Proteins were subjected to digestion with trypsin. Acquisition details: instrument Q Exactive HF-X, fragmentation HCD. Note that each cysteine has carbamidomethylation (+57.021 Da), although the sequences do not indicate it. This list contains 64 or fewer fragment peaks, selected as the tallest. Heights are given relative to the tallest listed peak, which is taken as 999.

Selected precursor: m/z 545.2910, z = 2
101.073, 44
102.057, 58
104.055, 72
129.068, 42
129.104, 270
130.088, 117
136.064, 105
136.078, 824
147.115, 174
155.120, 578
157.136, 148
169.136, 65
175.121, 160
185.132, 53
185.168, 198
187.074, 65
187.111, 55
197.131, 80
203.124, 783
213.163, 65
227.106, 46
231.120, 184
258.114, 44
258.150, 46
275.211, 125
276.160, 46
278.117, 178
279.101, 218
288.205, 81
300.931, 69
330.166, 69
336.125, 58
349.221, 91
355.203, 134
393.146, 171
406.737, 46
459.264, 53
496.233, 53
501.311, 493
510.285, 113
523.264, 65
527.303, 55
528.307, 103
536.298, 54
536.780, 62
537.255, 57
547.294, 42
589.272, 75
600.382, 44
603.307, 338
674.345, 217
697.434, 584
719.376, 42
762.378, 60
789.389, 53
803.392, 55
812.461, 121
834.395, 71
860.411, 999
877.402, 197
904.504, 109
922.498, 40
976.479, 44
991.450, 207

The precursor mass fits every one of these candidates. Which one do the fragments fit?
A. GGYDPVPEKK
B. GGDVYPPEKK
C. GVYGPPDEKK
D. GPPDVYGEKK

The answer is A. b and y ion matches: 11 for A, 4 for B, 2 for C and 2 for D.

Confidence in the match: 0.99
Annotation: 102.057 (immonium E) | 129.104 (y1-18) | 130.088 (y1-17) | 136.078 (immonium Y) | 147.115 (y1) | 275.211 (y2) | 278.117 (b3) | 336.125 (GYD internal) | 349.221 (y6(2+)) | 355.203 (PEK internal) | 393.146 (b4) | 406.737 (y7(2+)) | 501.311 (y4) | 536.780 (precursor-17(2+)) | 589.272 (b6) | 600.382 (y5) | 697.434 (y6) | 812.461 (y7)